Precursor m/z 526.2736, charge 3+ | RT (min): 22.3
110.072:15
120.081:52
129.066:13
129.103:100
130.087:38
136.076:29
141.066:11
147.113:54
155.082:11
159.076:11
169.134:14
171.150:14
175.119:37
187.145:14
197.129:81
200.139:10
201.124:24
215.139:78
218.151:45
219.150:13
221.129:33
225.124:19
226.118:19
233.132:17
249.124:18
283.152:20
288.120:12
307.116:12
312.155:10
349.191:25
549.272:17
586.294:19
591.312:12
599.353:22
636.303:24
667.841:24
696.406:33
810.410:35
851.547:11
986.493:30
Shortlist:
1. ELSGLRGDLSAEMAK | 0.90
Elemental formula: C65H113N19O24S
Calculated monoisotopic mass: 1575.7927 Da
Precursor mass error: +4.0 ppm
Measured neutral mass: 1575.799 Da
Fragment annotation: y1-H2O at 129.103 | a2 at 215.139 | y1 at 147.113 | y2 at 218.151 | y1-NH3 at 130.087 | b8-H2O at 810.410 | y3 at 349.191 | y6 at 636.303 | y13^2 at 667.841 | y2-NH3 at 201.124 | b2-H2O at 225.124 | y5 at 549.272 | int. SAE at 288.120 | b3-H2O at 312.155 | y2-H2O at 200.139

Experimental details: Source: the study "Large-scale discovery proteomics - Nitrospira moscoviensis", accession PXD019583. Origin (species): Nitrospira moscoviensis. Deep discovery proteomics of the nitrite-oxidizing bacterium Nitrospira moscoviensis grown on nitrite in a membrane bioreactor, to confirm expression of a genome-scale metabolic model. A soluble/whole-cell protein digest was split into 8 high pH reversed-phase fractions, and a membrane protein fraction was digested with five protease schemes; each was injected in duplicate. Experimental condition: strain: M-1; genome: NZ_CP011801.1; material: cells; medium: NOB mineral salts medium with nitrite; setting: membrane bioreactor, steady state; extract: membrane protein fraction (DDM solubilised). Enzyme: trypsin. The mass spectrometer was Q Exactive.